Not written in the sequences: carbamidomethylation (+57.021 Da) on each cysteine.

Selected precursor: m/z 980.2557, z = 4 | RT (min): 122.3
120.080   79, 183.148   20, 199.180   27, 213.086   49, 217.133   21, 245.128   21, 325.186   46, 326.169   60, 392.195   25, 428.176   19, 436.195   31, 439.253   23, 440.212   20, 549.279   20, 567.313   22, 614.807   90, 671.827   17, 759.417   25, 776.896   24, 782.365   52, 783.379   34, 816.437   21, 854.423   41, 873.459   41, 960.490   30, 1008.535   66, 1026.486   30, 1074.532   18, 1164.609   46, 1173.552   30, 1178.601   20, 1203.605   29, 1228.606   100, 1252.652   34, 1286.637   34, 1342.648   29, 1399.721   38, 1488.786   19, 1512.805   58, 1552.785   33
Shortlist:
* LIPSQDSGPLPFFIPDIIQTDAPINPGNSGGPLLNM(ox)R: 90%
Mods: oxidation on M36; Theoretical neutral mass: 3917.0033 Da; Mass error: -2.5 ppm; Explained intensity: 81%; Bonds covered: 14 of 36; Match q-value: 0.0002; Source protein: Putative 2-alkenal reductase (NVIE_011300, A0A060HP70); Taxon: Nitrososphaera viennensis; Neutral mass: 3916.994 Da; Order taken from the database: L1-L10, P11-F12, P15-A22, P23-I24, P26-G27, P32-L33, N35-R37
Fragment matches: y12 = 1228.606, y12²⁺ = 614.807, Imm-F = 120.080, b10 = 1008.535, IPD internal = 326.169, b14 = 1512.805, PD internal = 213.086, PIN internal = 325.186, y12-CH4SO = 1164.609, y8 = 873.459, b13 = 1399.721, b12 = 1252.652, y15 = 1552.785, y3 = 436.195, y9 = 960.490, y13 = 1342.648, y23²⁺ = 1203.605, a2 = 199.180, y6 = 759.417, PFF internal = 392.195, y15²⁺ = 776.896, IPDI internal = 439.253, PDIIQ internal = 567.313, PF internal = 245.128, y7 = 816.437, PF-CO internal = 217.133, y4 = 549.279, PSQD internal = 428.176, y15-CH4SO = 1488.786, y10 = 1074.532, y13²⁺ = 671.827

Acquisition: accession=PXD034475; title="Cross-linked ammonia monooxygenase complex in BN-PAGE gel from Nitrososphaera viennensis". Derived from Nitrososphaera viennensis EN76. Recorded for this sample: strain: EN76; material: membrane protein complex (ammonia monooxygenase band); treatment: DSSO cross-linking; medium: freshwater medium with ammonium chloride and pyruvate, continuous culture; extract: DDM membrane extract, BN-PAGE band 7. Proteins were cut into peptides with trypsin. Spectra were recorded on Q Exactive HF using HCD fragmentation.